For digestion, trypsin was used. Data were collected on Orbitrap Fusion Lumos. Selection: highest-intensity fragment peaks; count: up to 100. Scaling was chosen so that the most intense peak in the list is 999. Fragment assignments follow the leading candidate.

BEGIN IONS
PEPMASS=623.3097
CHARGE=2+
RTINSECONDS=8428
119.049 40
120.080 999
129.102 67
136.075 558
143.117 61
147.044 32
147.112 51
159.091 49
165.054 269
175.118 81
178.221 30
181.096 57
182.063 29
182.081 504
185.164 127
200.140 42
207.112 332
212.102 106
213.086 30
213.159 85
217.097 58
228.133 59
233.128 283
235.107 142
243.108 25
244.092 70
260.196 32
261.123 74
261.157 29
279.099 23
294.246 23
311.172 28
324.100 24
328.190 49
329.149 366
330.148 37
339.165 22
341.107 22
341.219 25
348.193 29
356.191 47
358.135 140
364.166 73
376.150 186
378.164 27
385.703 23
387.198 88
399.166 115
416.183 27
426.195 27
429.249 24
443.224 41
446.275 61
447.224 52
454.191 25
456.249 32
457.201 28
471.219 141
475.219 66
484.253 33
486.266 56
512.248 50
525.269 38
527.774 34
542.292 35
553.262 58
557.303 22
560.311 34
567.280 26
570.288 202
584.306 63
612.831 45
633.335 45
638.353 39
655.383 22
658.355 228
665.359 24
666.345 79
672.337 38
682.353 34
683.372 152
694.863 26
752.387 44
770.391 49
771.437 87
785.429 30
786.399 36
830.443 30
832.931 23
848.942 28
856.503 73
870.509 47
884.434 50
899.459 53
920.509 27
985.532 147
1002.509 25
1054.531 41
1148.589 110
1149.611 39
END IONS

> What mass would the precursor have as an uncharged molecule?
1244.605 Da [(m/z − 1.00728) × 2].

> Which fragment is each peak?
182.081 y1 +Y | 329.149 y2 +F | 416.183 y3 +S | 213.159 b2 +LV | 328.190 b3 +D | 456.249 b4 +Q | 570.288 b5 +N | 683.372 b6 +I | 830.443 b7 +F | 553.262 b5-NH3 | 665.359 b6-H2O | 666.345 b6-NH3 | 899.459 b8-H2O | 185.164 a2 | 542.292 a5 | 348.193 IFS internal | 356.191 QNI internal | 358.135 DQN internal | 457.201 VDQN internal | 471.219 DQNI internal | 120.080 imm F | 136.075 imm Y

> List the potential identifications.
1) LVDQNIFSFY (firm)

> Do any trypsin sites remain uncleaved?
There are none.